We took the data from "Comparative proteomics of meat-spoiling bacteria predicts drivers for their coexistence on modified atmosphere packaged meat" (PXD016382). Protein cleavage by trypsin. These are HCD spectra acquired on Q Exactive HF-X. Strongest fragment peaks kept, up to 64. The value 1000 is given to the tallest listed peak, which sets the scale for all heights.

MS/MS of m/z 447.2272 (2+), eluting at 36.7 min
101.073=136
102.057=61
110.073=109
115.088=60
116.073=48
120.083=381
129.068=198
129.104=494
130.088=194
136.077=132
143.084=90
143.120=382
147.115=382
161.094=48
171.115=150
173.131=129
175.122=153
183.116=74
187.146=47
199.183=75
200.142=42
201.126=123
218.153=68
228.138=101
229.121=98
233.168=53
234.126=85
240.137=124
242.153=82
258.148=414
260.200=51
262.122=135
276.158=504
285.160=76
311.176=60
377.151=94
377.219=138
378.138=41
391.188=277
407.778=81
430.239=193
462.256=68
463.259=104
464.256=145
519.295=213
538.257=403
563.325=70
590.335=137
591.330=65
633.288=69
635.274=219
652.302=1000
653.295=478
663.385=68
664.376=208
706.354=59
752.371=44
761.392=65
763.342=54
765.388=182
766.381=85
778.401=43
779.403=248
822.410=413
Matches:
- AGINFDEK | very high, 99%
Calculated mass: 892.4290 Da; Mass error: +12.1 ppm; Bond coverage: 7 of 7; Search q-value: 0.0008; Protein: Catabolite control protein A (ccpA, A0A4R9CF12); Protein positions: 210-217; Species: Carnobacterium divergens; Observed mass: 892.440 Da
Labelled peaks:
101.073: a2
102.057: imm(E)
120.083: imm(F)
129.068: b2
129.104: y1-H2O
130.088: y1-NH3
143.120: int(GI-CO)
147.115: y1
171.115: int(GI)
200.142: int(IN-CO)
228.138: int(IN)
234.126: int(NF-CO)
242.153: b3
258.148: y2-H2O
262.122: int(NF)
276.158: y2
285.160: int(GIN)
377.151: int(NFD)
391.188: y3
538.257: y4
635.274: y5-NH3
652.302: y5
765.388: y6
822.410: y7
Likely interfering peptide: FKEEFAAAATTR (3+), giving y1 175.122, y3 377.219, y5 519.295, y6 590.335, b6 752.371